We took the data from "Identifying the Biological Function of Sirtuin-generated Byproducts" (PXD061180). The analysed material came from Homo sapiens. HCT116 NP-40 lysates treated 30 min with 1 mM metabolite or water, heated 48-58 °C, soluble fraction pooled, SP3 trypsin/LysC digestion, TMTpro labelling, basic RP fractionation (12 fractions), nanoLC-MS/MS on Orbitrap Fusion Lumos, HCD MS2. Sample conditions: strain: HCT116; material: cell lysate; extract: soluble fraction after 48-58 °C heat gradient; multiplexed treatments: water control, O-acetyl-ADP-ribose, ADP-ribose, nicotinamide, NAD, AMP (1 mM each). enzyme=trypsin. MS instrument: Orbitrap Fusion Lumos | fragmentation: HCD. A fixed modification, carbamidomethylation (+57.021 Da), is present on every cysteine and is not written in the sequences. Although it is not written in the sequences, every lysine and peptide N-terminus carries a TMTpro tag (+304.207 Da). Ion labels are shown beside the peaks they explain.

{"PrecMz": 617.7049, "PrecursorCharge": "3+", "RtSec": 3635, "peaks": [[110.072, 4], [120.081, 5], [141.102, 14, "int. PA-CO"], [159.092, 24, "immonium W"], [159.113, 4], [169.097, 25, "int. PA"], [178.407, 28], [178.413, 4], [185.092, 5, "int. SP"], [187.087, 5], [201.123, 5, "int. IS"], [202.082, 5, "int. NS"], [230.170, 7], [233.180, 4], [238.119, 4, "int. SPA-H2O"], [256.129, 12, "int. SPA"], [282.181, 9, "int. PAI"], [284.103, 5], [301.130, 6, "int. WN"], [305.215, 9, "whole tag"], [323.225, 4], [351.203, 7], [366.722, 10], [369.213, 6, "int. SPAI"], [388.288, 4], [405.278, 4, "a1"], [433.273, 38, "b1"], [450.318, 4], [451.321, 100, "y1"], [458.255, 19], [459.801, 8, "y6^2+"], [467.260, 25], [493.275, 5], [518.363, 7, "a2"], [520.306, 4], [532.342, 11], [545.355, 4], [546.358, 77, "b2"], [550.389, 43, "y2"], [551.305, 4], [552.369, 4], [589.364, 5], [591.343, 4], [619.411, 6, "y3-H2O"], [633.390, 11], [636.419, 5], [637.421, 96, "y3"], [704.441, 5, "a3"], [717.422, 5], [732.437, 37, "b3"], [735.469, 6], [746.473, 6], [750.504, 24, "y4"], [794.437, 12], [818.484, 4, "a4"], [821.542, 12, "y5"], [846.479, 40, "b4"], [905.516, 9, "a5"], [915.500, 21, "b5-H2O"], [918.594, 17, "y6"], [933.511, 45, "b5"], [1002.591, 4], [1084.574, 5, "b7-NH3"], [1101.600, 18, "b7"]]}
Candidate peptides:
* QIWNSPAISVK (confident, 99%)
PTMs: only the fixed ones; Formula: C73[13C]14H141N17[15N]4O22; Intensity explained: 76%; Cleavages seen: 10 of 10; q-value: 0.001; From protein: Ribosomal oxygenase 2 (RIOX2, Q8IUF8); Location: 429-439; Observed mass: 1850.093 Da